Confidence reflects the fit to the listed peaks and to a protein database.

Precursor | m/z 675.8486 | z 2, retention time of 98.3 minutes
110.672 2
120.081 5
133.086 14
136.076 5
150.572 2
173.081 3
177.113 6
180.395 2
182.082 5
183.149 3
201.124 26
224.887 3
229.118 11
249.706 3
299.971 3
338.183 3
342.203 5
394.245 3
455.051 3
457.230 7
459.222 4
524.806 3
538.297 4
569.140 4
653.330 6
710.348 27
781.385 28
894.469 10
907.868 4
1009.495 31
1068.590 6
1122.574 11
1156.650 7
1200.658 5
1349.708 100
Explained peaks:
y1	182.082
y2	338.183
y4	538.297
y5	653.330
y6	710.348
y7	781.385
y8	894.469
y9	1009.495
y10	1122.574
b2	229.118
b3	342.203
b4	457.230
a2	201.124
Y immonium	136.076
Possible peptides:
1. DIIDLAGDTVRY | 99%
Mods: none
Formula: C59H95N15O21
Error: -0.0 ppm
Matched intensity: 49%
Bond coverage: 9 of 11
Protein's organism: Homo sapiens
Neutral mass: 1349.683 Da

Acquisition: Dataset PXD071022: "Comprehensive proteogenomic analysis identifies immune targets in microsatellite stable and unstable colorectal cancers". Species of origin: Homo sapiens. Conditions of this sample: material: primary tumor tissue (colon); clinical group: colorectal adenocarcinoma; extract: HLA class I peptides (W6/32 immunoprecipitation). No protease was added before measurement. The mass spectrometer used for acquisition was Orbitrap Ascend.